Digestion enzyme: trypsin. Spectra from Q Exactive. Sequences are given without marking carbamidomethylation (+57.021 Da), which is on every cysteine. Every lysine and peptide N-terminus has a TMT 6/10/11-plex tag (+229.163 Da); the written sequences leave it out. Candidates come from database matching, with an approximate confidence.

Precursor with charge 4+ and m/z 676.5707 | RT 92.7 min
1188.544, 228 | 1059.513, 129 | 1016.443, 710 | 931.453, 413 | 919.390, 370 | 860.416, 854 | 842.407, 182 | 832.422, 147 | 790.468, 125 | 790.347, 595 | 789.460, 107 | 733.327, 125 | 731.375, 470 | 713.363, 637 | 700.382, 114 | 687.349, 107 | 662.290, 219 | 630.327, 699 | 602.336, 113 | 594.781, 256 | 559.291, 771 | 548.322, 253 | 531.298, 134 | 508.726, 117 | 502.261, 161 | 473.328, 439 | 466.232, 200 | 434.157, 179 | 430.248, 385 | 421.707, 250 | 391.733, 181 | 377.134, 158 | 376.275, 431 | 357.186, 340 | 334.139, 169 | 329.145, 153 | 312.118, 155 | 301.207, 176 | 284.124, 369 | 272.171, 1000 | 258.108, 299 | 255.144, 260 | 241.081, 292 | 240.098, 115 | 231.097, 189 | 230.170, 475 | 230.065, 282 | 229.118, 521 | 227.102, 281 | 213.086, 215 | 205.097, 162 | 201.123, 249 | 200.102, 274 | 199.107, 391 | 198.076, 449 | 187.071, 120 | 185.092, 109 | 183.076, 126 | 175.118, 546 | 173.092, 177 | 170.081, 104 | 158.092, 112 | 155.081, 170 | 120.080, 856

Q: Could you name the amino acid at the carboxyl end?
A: Arginine (R).

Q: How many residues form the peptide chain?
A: Residues: 23.

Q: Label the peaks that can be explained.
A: {"155.081": "int(AT-H2O)", "158.092": "y1-NH3", "173.092": "int(AT)", "175.118": "y1", "187.071": "int(EG)", "199.107": "int(TP)", "200.102": "int(AQ)", "201.123": "int(EV-CO)", "213.086": "int(TE-H2O)", "227.102": "int(PE)", "229.118": "int(EV)", "230.170": "tag ion", "231.097": "int(TE)", "240.098": "int(QE-H2O)", "255.144": "y2-NH3", "258.108": "int(QE)", "272.171": "y2", "284.124": "int(PEG)", "301.207": "b1", "329.145": "int(EAQ)", "430.248": "b2", "502.261": "y4", "508.726": "y9++", "531.298": "a3", "559.291": "b3", "602.336": "a4", "630.327": "b4", "662.290": "y5", "713.363": "b5-H2O", "731.375": "b5", "733.327": "y6", "790.347": "y7", "832.422": "a6", "842.407": "b6-H2O", "860.416": "b6", "919.390": "y8", "931.453": "b7", "1016.443": "y9", "1059.513": "b8", "1188.544": "b9"}

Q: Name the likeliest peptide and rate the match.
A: AEEATEAQEVVEATPEGACTEPR
Est. probability: 99%

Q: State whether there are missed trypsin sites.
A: Zero missed sites.

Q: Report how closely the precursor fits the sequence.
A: The calculated m/z equals 676.5709; accordingly, the error equals -0.3 ppm.

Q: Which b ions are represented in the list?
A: b1, b2, b3, b4, b5, b6, b7, b8 and b9.